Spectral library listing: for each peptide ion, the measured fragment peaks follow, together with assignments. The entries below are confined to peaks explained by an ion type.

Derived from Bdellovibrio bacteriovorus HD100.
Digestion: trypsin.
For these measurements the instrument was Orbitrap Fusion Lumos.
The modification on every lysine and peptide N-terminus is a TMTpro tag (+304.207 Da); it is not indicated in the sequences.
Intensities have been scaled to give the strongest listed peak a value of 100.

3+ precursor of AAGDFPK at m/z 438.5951
120.081 ... 55 (imm. F)
274.690 ... 48 (y2(2+))
305.214 ... 10 (whole tag)
348.256 ... 2 (a1)
376.252 ... 16 (b1)
447.289 ... 13 (b2)
451.320 ... 71 (y1)
504.310 ... 16 (b3)
548.372 ... 57 (y2)
619.336 ... 100 (b4)
738.410 ... 9 (a5)
766.406 ... 5 (b5)
How sure: near certain

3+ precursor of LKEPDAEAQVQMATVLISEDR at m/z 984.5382
290.146 ... 16 (y2)
305.214 ... 18 (whole tag)
418.298 ... 13 (b1)
490.324 ... 32 (b3(2+))
506.219 ... 22 (y4)
596.363 ... 85 (b5(2+))
619.304 ... 13 (y5)
631.881 ... 23 (b6(2+))
696.403 ... 51 (b7(2+))
731.923 ... 69 (b8(2+))
795.951 ... 100 (b9(2+))
845.484 ... 52 (b10(2+))
909.512 ... 37 (b11(2+))
932.501 ... 27 (y8)
978.863 ... 25 (p-17(3+))
1003.539 ... 50 (y9)
1010.550 ... 10 (b13(2+))
1052.566 ... 16 (b14-17(2+))
1134.582 ... 43 (y10)
1262.632 ... 60 (y11)
1361.706 ... 33 (y12)
1760.879 ... 17 (y16)
1761.874 ... 25 (y16 M+1)
1972.955 ... 12 (y18)
How sure: near certain

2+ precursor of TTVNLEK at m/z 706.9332
305.214 ... 51 (whole tag)
406.261 ... 36 (b1)
451.319 ... 100 (y1)
507.308 ... 39 (b2)
562.352 ... 16 (y2-18)
578.381 ... 19 (a3)
580.361 ... 30 (y2)
606.381 ... 29 (b3)
693.444 ... 26 (y3)
720.418 ... 41 (b4)
807.488 ... 48 (y4)
833.504 ... 36 (b5)
906.555 ... 14 (y5)
962.546 ... 44 (b6)
1007.601 ... 23 (y6)
How sure: very likely

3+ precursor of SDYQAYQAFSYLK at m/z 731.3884
136.075 ... 67 (imm. Y)
200.103 ... 4 (int(QA))
207.112 ... 6 (int(AY-28))
235.106 ... 7 (int(AY))
292.128 ... 19 (int(YQ))
305.213 ... 8 (whole tag)
363.165 ... 9 (int(YQA))
392.246 ... 3 (b1)
451.319 ... 85 (y1)
507.272 ... 37 (b2)
564.402 ... 53 (y2)
670.335 ... 27 (b3)
727.465 ... 23 (y3)
770.400 ... 6 (a4)
798.391 ... 41 (b4)
814.497 ... 29 (y4)
841.434 ... 7 (a5)
852.408 ... 5 (b5-17)
869.430 ... 100 (b5)
961.564 ... 14 (y5)
1004.498 ... 5 (a6)
1032.492 ... 23 (b6)
1032.607 ... 5 (y6)
1160.542 ... 5 (b7)
1231.592 ... 4 (b8)
How sure: near certain